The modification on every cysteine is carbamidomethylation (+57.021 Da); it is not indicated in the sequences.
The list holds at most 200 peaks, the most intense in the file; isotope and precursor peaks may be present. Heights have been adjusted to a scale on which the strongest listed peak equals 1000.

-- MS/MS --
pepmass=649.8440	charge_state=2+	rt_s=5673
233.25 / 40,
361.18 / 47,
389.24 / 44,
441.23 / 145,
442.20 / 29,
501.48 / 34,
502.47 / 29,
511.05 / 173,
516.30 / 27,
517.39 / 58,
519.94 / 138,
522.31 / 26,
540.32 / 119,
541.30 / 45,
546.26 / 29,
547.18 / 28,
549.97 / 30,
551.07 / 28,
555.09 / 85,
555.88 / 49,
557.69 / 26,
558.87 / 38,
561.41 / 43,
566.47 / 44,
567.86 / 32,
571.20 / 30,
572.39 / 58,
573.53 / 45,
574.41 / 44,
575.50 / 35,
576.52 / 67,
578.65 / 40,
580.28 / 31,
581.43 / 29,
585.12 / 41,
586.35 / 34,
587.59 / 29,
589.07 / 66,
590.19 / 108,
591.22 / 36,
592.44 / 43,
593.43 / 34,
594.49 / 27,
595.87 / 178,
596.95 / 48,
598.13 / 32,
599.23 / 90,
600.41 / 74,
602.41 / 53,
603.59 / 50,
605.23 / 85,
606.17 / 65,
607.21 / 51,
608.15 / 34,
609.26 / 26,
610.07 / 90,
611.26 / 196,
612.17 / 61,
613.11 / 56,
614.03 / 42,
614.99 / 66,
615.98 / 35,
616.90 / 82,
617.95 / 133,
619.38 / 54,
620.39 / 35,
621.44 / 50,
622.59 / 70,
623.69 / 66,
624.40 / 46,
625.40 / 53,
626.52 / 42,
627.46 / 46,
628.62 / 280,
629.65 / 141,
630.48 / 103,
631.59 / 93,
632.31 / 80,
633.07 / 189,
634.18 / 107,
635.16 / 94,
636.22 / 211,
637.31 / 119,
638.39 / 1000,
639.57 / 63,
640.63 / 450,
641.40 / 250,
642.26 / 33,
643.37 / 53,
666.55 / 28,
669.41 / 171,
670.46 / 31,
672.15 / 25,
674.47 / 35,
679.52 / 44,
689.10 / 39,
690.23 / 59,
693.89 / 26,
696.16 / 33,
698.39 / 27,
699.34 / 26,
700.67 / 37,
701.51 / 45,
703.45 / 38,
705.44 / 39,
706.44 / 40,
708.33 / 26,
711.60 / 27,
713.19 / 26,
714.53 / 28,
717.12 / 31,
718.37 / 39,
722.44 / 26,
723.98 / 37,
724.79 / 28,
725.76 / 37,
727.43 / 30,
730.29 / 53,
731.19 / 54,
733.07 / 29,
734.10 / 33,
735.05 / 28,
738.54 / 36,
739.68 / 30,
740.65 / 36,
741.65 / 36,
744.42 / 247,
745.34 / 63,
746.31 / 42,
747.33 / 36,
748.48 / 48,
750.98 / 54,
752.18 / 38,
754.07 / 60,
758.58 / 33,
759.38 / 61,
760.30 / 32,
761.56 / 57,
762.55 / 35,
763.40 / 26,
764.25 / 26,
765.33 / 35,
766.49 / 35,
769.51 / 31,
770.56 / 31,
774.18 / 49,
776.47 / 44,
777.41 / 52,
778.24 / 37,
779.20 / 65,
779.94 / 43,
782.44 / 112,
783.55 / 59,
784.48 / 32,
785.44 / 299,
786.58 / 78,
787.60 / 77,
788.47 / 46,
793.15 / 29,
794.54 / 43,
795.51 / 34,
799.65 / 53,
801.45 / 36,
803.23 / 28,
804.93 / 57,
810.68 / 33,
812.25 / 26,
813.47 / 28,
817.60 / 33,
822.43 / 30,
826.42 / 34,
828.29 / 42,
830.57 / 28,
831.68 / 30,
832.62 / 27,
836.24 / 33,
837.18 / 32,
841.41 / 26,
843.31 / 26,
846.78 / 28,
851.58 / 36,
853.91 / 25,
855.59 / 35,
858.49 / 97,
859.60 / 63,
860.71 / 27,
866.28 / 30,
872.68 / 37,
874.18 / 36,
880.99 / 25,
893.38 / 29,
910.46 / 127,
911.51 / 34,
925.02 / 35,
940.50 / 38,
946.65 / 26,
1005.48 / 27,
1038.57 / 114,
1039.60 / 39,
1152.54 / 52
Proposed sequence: FLQQLEVFM[Oxidation]K [firm]
Modifications: oxidation on M9; Backbone bonds with an ion: 6 of 9; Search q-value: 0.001; Organism: Homo sapiens; Observed mass: 1297.673 Da; Cleavage: one end was not made by the enzyme; Order taken from the database: F1-L2, F8-K10
Explained peaks: 389.24 is b3+, 441.23 is y3+, 442.20 is y3+ 13C, 517.39 is b4+, 519.94 is y8++, 540.32 is y4+, 541.30 is y4+ 13C, 640.63 is prec-H2O++, 669.41 is y5+, 670.46 is y5+ 13C, 782.44 is y6+, 783.55 is y6+ 13C, 858.49 is b7+, 859.60 is b7+ 13C, 910.46 is y7+, 911.51 is y7+ 13C, 1038.57 is y8+, 1039.60 is y8+ 13C

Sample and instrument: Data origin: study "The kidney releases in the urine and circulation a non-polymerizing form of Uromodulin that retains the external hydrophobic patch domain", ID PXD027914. Sample origin: Homo sapiens. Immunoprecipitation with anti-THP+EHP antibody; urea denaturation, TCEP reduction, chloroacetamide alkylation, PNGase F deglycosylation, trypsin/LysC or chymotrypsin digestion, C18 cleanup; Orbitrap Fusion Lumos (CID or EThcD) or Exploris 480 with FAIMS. Conditions of this sample: method: Orbitrap Fusion Lumos, trypsin digest, CID. The proteins were cleaved with trypsin. Method used for fragmentation: CID. Low-resolution MS/MS; allow 0.5 m/z on fragment masses.